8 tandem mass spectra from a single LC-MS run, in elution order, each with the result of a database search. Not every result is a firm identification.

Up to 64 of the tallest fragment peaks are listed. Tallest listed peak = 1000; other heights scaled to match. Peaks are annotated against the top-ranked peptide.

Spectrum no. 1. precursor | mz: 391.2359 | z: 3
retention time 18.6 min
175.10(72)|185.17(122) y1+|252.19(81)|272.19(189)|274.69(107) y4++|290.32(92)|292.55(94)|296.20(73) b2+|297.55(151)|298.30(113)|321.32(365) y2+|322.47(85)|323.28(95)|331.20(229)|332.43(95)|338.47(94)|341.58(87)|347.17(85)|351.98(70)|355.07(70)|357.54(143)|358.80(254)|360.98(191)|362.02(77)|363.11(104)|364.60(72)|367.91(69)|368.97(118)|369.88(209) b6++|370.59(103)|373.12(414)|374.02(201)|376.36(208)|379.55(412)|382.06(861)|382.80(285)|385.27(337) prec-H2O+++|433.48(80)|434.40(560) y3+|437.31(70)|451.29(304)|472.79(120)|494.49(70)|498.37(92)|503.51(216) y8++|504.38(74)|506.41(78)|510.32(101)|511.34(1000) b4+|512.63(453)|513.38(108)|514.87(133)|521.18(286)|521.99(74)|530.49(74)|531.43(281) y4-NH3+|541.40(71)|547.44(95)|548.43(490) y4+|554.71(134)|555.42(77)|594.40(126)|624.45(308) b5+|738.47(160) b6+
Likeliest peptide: R[+10.0083]ETNLNIK[+8.0142]R[+10.0083]
Confidence: firm, 99%
Not ruled out: n/a
Modified residues: a heavy SILAC label on R1, a heavy SILAC label on K8 and a heavy SILAC label on R9; Precursor error: +2.7 ppm

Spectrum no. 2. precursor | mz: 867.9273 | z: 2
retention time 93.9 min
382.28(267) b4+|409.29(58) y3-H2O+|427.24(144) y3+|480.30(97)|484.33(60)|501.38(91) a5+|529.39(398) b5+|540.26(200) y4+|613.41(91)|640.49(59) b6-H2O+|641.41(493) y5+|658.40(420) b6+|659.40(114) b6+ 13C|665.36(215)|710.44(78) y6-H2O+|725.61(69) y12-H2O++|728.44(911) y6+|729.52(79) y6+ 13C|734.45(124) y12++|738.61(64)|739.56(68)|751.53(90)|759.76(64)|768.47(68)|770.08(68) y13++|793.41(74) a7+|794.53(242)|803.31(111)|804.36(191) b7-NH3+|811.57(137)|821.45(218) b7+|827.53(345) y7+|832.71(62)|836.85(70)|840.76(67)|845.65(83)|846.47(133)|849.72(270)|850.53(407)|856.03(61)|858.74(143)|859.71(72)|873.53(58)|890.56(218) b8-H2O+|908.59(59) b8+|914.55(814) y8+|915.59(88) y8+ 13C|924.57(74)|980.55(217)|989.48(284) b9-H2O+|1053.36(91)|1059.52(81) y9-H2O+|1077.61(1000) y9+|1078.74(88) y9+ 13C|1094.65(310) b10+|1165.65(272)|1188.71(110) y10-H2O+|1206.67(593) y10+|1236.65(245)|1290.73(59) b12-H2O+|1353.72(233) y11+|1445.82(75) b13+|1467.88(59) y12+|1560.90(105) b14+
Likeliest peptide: [+26.0157]-LGANFEYSVSTLHDR
Confidence: fair, 80%
Not ruled out: n/a

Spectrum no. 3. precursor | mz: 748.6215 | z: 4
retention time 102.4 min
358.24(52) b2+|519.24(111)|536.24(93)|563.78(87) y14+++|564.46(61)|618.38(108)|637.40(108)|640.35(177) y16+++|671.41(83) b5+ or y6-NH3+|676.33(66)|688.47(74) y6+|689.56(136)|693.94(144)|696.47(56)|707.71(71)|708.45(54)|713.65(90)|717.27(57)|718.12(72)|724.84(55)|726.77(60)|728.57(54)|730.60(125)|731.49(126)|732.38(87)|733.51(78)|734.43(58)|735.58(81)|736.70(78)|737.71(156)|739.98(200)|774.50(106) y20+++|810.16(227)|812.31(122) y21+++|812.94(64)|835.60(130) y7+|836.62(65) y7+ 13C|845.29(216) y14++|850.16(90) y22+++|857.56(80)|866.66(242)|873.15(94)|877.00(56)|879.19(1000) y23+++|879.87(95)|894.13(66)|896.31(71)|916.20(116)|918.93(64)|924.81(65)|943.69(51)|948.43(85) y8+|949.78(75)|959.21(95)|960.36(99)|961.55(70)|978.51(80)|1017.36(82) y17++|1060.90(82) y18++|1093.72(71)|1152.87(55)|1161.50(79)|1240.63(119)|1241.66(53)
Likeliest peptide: [+57.0215]-YHSIISNSDNDPEKEKEIFNNLLSK
Confidence: tentative, 50%
Not ruled out: YH[+57.0215]SIISNSDNDPEKEKEIFNNLLSK [speculative, 15%]
Positional isomers that this scan does not fully resolve.

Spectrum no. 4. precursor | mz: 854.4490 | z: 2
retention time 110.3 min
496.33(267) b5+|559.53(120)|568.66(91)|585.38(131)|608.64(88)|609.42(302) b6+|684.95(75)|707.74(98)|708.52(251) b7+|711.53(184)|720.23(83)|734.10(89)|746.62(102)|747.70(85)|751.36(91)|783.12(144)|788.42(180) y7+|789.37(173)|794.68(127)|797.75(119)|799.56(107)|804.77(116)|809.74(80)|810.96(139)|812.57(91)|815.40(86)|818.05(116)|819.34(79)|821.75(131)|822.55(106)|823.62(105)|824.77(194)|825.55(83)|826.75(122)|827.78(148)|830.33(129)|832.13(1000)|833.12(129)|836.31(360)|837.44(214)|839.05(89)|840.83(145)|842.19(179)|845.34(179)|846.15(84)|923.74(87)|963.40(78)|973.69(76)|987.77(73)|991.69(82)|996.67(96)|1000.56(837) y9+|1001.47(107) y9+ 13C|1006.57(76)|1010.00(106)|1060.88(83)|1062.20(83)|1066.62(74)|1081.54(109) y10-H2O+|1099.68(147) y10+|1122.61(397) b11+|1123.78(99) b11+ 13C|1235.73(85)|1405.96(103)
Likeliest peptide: [+26.0157]-LGEVALVPDDSPISNR
Confidence: tentative, 40%
Not ruled out: n/a

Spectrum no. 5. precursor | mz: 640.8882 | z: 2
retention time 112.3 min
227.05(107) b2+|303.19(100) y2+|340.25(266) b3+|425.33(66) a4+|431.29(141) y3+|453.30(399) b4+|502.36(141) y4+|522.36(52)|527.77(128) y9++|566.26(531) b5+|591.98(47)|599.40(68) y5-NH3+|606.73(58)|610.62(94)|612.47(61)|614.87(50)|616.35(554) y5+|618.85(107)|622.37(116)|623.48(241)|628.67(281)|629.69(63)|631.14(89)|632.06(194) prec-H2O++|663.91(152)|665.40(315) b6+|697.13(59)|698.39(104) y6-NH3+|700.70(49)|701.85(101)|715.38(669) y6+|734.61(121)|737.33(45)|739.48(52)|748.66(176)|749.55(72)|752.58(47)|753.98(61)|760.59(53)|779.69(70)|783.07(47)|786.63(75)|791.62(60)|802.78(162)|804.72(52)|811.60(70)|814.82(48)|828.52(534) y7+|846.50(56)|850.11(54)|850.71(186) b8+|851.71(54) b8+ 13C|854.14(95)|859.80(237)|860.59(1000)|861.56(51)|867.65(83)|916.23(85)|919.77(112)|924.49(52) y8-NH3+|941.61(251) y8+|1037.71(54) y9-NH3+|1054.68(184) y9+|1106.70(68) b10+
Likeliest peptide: [+26.0157]-TVLILVNAQQR
Confidence: good, 90%
Not ruled out: n/a
Modified residues: an acetaldehyde adduct on the N-terminus; Precursor error: +0.5 ppm

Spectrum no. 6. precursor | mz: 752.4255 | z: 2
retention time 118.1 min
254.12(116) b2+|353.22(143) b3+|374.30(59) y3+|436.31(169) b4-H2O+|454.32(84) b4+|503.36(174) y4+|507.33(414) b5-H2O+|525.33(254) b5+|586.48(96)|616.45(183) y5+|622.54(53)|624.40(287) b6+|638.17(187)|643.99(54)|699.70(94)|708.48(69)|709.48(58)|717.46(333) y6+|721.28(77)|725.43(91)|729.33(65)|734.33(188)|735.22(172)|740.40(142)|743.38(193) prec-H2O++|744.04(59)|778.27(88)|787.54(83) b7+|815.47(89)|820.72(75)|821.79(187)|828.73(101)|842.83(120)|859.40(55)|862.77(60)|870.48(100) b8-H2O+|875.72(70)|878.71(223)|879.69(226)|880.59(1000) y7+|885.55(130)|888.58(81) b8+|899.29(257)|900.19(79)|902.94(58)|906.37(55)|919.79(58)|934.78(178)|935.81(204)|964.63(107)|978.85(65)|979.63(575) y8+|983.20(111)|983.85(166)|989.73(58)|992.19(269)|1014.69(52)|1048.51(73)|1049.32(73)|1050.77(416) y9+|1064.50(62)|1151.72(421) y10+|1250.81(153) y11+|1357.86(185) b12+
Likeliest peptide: [+26.0157]-LNVTAVYTIEQVK
Confidence: good, 85%
Not ruled out: n/a
Modified residues: an acetaldehyde adduct on the N-terminus; Precursor error: +1.3 ppm

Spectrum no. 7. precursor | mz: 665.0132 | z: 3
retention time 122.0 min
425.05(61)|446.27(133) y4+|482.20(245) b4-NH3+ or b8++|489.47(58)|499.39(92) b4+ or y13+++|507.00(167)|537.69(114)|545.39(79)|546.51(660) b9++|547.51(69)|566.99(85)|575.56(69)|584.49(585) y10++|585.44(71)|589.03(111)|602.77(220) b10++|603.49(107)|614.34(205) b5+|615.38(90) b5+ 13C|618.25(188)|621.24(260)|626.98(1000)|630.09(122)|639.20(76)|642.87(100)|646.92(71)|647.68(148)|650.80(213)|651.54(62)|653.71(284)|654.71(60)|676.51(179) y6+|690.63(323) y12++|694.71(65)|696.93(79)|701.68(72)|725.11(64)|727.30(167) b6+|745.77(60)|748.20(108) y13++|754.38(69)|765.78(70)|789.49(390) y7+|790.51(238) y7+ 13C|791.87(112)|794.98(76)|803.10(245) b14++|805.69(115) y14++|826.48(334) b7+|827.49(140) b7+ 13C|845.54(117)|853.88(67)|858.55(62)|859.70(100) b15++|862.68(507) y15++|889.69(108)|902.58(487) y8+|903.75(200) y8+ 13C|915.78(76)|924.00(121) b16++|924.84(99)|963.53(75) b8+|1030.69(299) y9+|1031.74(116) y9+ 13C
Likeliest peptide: [+26.0157]-DKNDDIVHQILTEGLEK
Confidence: good, 85%
Not ruled out: n/a
Modified residues: an acetaldehyde adduct on the N-terminus; Precursor error: +0.7 ppm

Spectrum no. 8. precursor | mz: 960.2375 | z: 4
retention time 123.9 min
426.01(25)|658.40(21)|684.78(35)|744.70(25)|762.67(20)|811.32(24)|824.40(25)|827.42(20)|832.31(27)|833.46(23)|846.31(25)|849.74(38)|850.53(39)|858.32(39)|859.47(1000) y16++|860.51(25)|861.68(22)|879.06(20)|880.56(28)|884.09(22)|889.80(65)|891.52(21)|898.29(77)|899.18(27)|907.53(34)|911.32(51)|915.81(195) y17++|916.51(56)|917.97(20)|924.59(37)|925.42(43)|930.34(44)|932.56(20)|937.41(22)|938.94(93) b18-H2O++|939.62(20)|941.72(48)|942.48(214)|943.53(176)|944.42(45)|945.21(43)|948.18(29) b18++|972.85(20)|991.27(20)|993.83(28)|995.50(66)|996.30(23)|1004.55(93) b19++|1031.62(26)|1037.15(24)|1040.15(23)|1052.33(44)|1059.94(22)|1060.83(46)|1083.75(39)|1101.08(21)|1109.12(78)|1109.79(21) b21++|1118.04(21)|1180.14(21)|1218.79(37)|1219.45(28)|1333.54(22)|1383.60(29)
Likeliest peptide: VTVDVGIAEAK[+8.0142]PEDYDALLIPGGFSPDHLR[+10.0083]GDTEGR[+10.0083]
Confidence: good, 90%
Not ruled out: n/a
Modified residues: a heavy SILAC label on K11, a heavy SILAC label on R30 and a heavy SILAC label on R36; Precursor error: -0.2 ppm

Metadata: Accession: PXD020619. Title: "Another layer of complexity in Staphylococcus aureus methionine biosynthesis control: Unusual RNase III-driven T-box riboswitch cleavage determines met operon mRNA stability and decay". The biological material was derived from Staphylococcus aureus subsp. aureus str. Newman. Proteolysis: trypsin. Fragmentation by CID. Expect fragment mass errors of up to 0.5 m/z.